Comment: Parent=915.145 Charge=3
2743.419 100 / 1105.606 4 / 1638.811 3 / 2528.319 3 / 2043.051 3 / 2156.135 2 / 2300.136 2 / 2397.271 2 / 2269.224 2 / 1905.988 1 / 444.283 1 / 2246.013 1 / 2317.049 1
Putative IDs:
1) TNMGAIIHYTAINTHPGFFNVPVTK 90%
PTMs: none
Elemental formula: C126H191N33O34S
Theoretical neutral mass: 2742.3952 Da
Bond coverage: 8 of 24
From protein: Thiol-activated cytolysin (D1632_06860, A0A3M7LD21)
Protein's organism: Chryseobacterium nematophagum
Observed mass: 2742.413 Da
Order not shown by the fragments: T1-N2, G4-A5, Y9-H15, P16-V21, P22-K25
Assigned peaks:
- y4, 444.283
- y10, 1105.606
- y17, 1905.988
- y18, 2043.051
- y19, 2156.135
- y20, 2269.224
- y22, 2397.271
- y23, 2528.319
- b15, 1638.811
- b21, 2300.136
- precursor, 2743.419

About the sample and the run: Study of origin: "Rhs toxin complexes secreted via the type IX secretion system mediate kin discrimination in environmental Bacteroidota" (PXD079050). Organism of origin: Chryseobacterium nematophagum. Conditions of this sample: material: culture supernatant (secreted proteins); genotype: wild type; time: overnight culture; extract: TCA precipitation. Peptides were generated by digestion with trypsin. The instrument used was timsTOF HT.